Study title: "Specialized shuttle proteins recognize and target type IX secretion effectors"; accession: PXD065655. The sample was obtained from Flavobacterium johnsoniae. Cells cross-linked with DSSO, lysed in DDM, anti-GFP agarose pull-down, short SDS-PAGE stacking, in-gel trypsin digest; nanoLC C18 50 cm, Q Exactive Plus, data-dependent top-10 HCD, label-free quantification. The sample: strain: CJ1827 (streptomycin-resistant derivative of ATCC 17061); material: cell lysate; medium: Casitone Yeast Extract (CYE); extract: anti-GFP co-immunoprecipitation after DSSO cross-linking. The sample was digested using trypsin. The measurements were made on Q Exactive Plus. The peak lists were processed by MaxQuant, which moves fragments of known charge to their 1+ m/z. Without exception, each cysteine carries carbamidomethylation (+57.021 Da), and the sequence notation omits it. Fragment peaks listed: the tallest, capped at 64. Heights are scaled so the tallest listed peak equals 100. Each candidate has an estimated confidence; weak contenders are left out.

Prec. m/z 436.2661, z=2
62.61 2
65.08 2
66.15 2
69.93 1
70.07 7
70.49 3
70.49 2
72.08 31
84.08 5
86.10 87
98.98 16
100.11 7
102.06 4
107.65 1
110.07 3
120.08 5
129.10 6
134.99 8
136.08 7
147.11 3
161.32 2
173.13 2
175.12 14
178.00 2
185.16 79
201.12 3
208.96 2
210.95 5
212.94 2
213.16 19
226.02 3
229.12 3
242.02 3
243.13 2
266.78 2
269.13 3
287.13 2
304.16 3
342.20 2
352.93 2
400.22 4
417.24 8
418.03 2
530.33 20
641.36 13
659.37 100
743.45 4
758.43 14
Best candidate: LVEILER - 99%
PTMs: none; Elemental formula: C39H70N10O12; Monoisotopic mass: 870.5175 Da; Error: +0.2 ppm; Backbone bonds with an ion: 6 of 6; Protein's organism: Flavobacterium johnsoniae
Assigned peaks: immonium V at 72.08; immonium L/I at 86.10; immonium E at 102.06; y1 at 175.12; a2 at 185.16; internal VE-CO at 201.12; b2 at 213.16; internal VE at 229.12; internal EI at 243.13; y2-NH3 at 287.13; y2 at 304.16; b3 at 342.20; y3-NH3 at 400.22; y3 at 417.24; y4 at 530.33; y5-H2O at 641.36; y5 at 659.37; y6 at 758.43